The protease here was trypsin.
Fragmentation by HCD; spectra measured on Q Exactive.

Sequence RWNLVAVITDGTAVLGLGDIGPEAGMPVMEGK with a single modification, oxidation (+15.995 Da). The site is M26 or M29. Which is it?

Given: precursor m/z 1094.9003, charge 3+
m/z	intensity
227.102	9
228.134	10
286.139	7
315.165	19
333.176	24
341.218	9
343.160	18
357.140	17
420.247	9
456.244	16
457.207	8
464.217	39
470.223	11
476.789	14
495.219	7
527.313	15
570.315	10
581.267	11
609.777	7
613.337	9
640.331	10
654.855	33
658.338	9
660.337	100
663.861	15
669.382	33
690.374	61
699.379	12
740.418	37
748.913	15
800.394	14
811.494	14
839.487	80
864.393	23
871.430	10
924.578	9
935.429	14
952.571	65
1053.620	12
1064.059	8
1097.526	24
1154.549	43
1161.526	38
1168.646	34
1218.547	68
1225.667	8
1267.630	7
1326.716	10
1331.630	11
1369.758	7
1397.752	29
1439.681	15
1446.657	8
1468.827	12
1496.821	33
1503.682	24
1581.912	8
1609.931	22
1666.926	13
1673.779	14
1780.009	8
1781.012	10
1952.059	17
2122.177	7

Judged by y4 at 464.217 and y6 at 660.337, the fit is to M26 and not to M29. Localized to M26: RWNLVAVITDGTAVLGLGDIGPEAGM(ox)PVMEGK.

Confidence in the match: 0.99
Matched peaks: 227.102 -> internal-PE, 228.134 -> internal-NL, 286.139 -> internal-LGD, 315.165 -> y3-H2O, 333.176 -> y3, 341.218 -> internal-AVLG, 343.160 -> internal-GLGD, 420.247 -> b7^2, 457.207 -> internal-PVME, 464.217 -> y4, 476.789 -> b8^2, 527.313 -> b9^2, 570.315 -> b4, 581.267 -> y11^2, 609.777 -> y12^2, 613.337 -> b11^2, 654.855 -> b12-H2O^2, 660.337 -> y6, 663.861 -> b12^2, 669.382 -> b5, 690.374 -> b13-H2O^2, 699.379 -> b13^2, 740.418 -> b6, 748.913 -> b14^2, 800.394 -> y8-CH4SO, 811.494 -> a7, 839.487 -> b7, 864.393 -> y8, 871.430 -> y9-CH4SO, 924.578 -> a8, 935.429 -> y9, 952.571 -> b8, 1053.620 -> b9, 1097.526 -> y11-CH4SO, 1154.549 -> y12-CH4SO, 1161.526 -> y11, 1168.646 -> b10, 1218.547 -> y12, 1225.667 -> b11, 1267.630 -> y13-CH4SO, 1326.716 -> b12, 1331.630 -> y13, 1369.758 -> a13, 1397.752 -> b13, 1439.681 -> y15-CH4SO, 1446.657 -> y14, 1468.827 -> a14, 1496.821 -> b14, 1503.682 -> y15, 1666.926 -> b16, 1673.779 -> y17, 1780.009 -> b17, 1781.012 -> b17 iso1, 1952.059 -> b19, 2122.177 -> b21